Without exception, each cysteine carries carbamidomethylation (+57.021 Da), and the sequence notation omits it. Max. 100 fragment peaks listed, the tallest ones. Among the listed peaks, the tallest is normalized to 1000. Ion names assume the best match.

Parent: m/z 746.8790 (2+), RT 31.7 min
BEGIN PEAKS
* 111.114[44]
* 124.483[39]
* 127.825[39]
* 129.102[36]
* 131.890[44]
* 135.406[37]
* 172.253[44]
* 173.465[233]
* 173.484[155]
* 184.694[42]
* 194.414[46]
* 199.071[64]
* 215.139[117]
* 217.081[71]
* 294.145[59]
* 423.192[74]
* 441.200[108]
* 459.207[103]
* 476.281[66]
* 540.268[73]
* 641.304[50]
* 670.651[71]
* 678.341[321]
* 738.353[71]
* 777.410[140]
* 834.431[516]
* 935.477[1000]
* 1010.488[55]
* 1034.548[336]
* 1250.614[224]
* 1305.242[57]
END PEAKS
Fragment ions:
199.071 internal SE-H2O
215.139 a2
217.081 internal SE
441.200 b4-H2O
459.207 b4
476.281 y4
540.268 b5-H2O
678.341 y6
777.410 y7
834.431 y8
935.477 y9
1034.548 y10
1250.614 y12
Candidate: EISEVTGVSDSTIR
Assignment confidence: almost certain, 99%
Modified residues: none
Monoisotopic mass: 1491.7417 Da
Explained intensity: 72%
Bonds covered: 7 of 13
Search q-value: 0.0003
Protein: Transcription initiation factor IIB (sua7, B6JY64)
Protein positions: 294-307
Measured neutral mass: 1491.743 Da
Residues whose order the peaks leave open: E1-I2, S3-E4, S9-D10, S11-R14

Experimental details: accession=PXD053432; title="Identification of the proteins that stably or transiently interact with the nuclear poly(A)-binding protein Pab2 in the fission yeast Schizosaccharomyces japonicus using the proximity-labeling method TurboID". Origin (species): Schizosaccharomyces japonicus. The sample: material: vegetative cells; genotype: Pab2-TurboID fusion; treatment: bait: Pab2-TurboID proximity labeling; extract: streptavidin enrichment of biotinylated proteins. Protein digestion was performed with trypsin. Spectra were acquired by HCD fragmentation; the instrument was Orbitrap Fusion.